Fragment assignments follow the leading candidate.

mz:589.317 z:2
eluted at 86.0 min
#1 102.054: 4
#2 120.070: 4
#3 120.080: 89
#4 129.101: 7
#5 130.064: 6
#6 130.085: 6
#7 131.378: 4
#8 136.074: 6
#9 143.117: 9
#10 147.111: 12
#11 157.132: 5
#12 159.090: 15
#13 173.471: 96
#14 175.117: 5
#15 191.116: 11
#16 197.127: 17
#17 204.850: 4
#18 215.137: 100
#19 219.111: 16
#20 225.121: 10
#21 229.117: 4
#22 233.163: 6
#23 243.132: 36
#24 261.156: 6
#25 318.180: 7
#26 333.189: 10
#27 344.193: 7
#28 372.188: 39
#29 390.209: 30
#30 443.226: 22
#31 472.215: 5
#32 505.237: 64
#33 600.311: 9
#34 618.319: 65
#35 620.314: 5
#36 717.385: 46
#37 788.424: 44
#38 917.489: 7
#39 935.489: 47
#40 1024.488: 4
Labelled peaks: 147.111: y1 +K; 333.189: y2 +W; 390.209: y3 +G; 505.237: y4 +N(deam); 618.319: y5 +L; 717.385: y6 +V; 935.489: y8 +FA; 243.132: b2 +EL; 129.101: y1-H2O; 130.085: y1-NH3; 225.121: b2-H2O; 372.188: b3-H2O; 443.226: b4-H2O; 102.054: a1; 215.137: a2; 191.116: int(FA-CO); 219.111: int(FA); 229.117: int(LN(deam)); 233.163: int(LF-CO); 261.156: int(LF); 318.180: int(FAV); 472.215: int(LN(deam)GW); 120.080: imm(F); 159.090: imm(W)
Assignment: ELFAVLN(deam)GWK (99%)
Modifications: deamidation on N7
Elemental formula: C57H84N12O15
Share of listed intensity explained: 74%
Bond coverage: 7 of 9
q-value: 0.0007
Taxon: Labeo rohita
Neutral mass: 1176.619 Da
Order not fixed by the main ion series: E1-L2, F3-A4

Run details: The biological material was derived from Labeo rohita. Experimental condition: material: intestine tissue; treatment: vehicle (PBS injection); time: 48 hours post infection. The peptides come from proteins digested with trypsin. Acquired on Orbitrap Fusion with HCD.